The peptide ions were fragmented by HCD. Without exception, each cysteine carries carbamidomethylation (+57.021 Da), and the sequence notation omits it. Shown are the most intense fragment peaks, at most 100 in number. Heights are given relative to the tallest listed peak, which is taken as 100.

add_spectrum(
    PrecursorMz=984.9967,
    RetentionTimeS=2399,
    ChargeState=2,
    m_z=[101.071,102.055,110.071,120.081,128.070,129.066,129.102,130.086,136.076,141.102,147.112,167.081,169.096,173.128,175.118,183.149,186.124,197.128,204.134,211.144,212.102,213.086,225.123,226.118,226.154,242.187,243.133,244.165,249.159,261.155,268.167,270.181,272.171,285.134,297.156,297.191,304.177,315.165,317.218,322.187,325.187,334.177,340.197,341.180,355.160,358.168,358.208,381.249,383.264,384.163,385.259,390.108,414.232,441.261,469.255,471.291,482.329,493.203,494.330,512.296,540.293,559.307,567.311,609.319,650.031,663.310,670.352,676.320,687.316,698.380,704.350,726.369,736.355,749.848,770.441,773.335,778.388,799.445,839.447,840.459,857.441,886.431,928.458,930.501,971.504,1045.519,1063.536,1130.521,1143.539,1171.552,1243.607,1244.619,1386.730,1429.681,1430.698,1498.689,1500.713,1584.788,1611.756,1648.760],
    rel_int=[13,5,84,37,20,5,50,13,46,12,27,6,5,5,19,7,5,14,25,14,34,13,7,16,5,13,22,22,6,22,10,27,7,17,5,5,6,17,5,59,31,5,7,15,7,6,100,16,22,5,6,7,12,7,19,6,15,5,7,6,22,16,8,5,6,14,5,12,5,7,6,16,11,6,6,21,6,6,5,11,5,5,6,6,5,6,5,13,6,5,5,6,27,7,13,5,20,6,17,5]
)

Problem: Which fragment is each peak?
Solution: 147.112: y1, 261.155: y2, 358.208: y3, 471.291: y4, 778.388: y6, 1130.521: y9, 1243.607: y10, 1429.681: y11, 1500.713: y12, 928.458: y15²⁺, 322.187: b3, 469.255: b4, 540.293: b5, 726.369: b6, 839.447: b7, 1063.536: b9, 676.320: b11²⁺, 1498.689: b12, 749.848: b12²⁺, 129.102: y1-H2O, 130.086: y1-NH3, 340.197: y3-H2O, 341.180: y3-NH3, 304.177: b3-H2O, 1045.519: b9-H2O, 441.261: a4, 512.296: a5, 325.187: internal LPN, 101.071: imm Q, 110.071: imm H, 120.081: imm F, 1244.619: y10 isotope

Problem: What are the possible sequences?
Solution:
- LAHFAWISHQCFLPNK (confident, 99%)

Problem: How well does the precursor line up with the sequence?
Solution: The error is -2.0 ppm, given a calculated m/z of 984.9987.

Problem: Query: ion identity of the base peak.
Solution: The m/z 358.208 peak is y3, meaning the last 3 residues (PNK), charge 1+.